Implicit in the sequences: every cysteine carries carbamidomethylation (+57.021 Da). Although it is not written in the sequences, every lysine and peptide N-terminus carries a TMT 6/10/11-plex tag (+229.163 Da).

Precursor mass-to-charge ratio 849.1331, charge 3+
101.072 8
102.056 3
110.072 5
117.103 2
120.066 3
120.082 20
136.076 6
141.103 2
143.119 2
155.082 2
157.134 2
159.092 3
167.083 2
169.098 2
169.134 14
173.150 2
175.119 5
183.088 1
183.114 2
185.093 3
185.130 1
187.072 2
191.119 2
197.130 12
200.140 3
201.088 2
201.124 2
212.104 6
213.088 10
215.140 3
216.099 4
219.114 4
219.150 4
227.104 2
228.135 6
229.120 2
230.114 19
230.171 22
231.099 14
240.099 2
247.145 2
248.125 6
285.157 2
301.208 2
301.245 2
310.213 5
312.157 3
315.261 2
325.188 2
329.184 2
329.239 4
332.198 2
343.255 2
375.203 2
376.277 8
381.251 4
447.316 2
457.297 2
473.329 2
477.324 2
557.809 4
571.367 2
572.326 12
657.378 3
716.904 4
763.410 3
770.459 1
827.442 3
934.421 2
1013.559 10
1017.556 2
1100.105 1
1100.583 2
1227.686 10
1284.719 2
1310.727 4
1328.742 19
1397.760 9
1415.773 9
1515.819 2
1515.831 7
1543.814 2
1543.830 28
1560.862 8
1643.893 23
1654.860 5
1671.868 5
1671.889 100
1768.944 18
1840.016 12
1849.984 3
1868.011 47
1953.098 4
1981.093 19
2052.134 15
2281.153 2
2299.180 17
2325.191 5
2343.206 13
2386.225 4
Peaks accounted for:
1671.889 → b14+
1868.011 → b16+
1543.830 → b13+
1643.893 → a14+
230.171 → intact tag
120.082 → imm F
1328.742 → b11+
1981.093 → b17+
230.114 → y2-H2O+
1768.944 → b15+
2052.134 → b18+
169.134 → int. PV-CO
231.099 → y2-NH3+
1840.016 → a16+
197.130 → int. PV
572.326 → b4+
1227.686 → b10+
1013.559 → b8+
1415.773 → b12+
1397.760 → b12-H2O+
101.072 → imm Q
1515.831 → a13+
228.135 → int. VQ
248.125 → y2+
310.213 → int. PVI
1654.860 → b14-NH3+
1310.727 → b11-H2O+
219.150 → int. FV-CO
381.251 → int. PVIA
329.239 → b1+
216.099 → int. SQ
219.114 → int. AF
1953.098 → a17+
557.809 → b9++
120.066 → y1+
763.410 → b13-H2O++
200.140 → int. VQ-CO
102.056 → y1-H2O+
827.442 → b14-H2O++
215.140 → int. TL
191.119 → int. AF-CO
1017.556 → b18-H2O++
301.245 → a1+
457.297 → b3+
187.072 → int. AD
329.184 → y3-H2O+
332.198 → int. IAF
229.120 → int. LD
157.134 → int. IA-CO
375.203 → int. FVQ
201.124 → int. LD-CO
1515.819 → y14-NH3+
247.145 → int. FV
325.188 → int. QPV
1100.105 → b19++
185.130 → int. IA
Shortlist:
- VGADGRLDTLTSQQPVIAFVQT [99%]
Modifications: only the fixed ones; Molecular formula: C109[13C]4H186N29[15N]O36; Mass error: +0.9 ppm; Intensity explained: 78%; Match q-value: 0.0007

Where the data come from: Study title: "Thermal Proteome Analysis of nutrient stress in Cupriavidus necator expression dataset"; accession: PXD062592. Origin (species): Cupriavidus necator H16. The sample: strain: H16; material: cells. Protease used: trypsin. The mass spectrometer used for acquisition was Q Exactive. Processing: isotope clusters collapsed and converted to charge 1; other peaks left as measured.